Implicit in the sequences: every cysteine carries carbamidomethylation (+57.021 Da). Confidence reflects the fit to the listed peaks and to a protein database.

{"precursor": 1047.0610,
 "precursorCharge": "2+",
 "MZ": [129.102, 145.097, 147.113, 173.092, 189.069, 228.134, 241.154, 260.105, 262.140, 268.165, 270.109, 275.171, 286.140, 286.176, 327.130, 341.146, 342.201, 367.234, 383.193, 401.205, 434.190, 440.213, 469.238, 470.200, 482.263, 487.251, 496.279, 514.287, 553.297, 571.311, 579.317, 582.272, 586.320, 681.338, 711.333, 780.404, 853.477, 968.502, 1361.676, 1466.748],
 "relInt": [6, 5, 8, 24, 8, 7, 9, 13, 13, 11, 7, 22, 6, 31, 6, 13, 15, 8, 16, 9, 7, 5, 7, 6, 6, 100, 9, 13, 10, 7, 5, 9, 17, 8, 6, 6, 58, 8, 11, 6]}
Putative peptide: TAIIDLGLNDVDPGLVPDGAK
Posterior probability: 98%
PTMs: none
Molecular formula: C92H153N23O32
Mass error: +1.1 ppm
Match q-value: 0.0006
Protein match: Disintegrin and metalloproteinase domain-containing protein 12 isoform X1 (LOC118270259, A0A9R0EXR1)
Taxon: Spodoptera frugiperda
Neutral mass: 2092.107 Da
Residues the ladder does not order: T1-A2, I4-D5, G7-V11, P13-L15, P17-D18, G19-A20
Fragment assignments: {"129.10": "y1-H2O", "145.10": "a2", "147.11": "y1", "173.09": "b2", "228.13": "internal LN", "268.17": "b3-H2O", "270.11": "internal DPG", "275.17": "y3", "286.14": "internal DLG", "286.18": "b3", "341.15": "internal PDGA", "342.20": "internal IID", "367.23": "internal PGLV", "383.19": "internal DPGL", "469.24": "y5-H2O", "487.25": "y5", "496.28": "b5-H2O", "514.29": "b5", "579.32": "internal PGLVPD", "586.32": "y6", "853.48": "y9", "968.50": "y10", "1466.75": "y15"}

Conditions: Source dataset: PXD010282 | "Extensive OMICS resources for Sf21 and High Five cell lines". The study's record names Spodoptera frugiperda and Trichoplusia ni. Conditions of this sample: strain: Sf21; material: cells; extract: tryptic peptides, high pH reversed-phase prefractionated; method: MaxQuant Andromeda peak list, HCD FTMS. Peptides were produced with trypsin as the protease. Peaks come from MaxQuant's processed lists, in which most multiply charged fragments are given as 1+.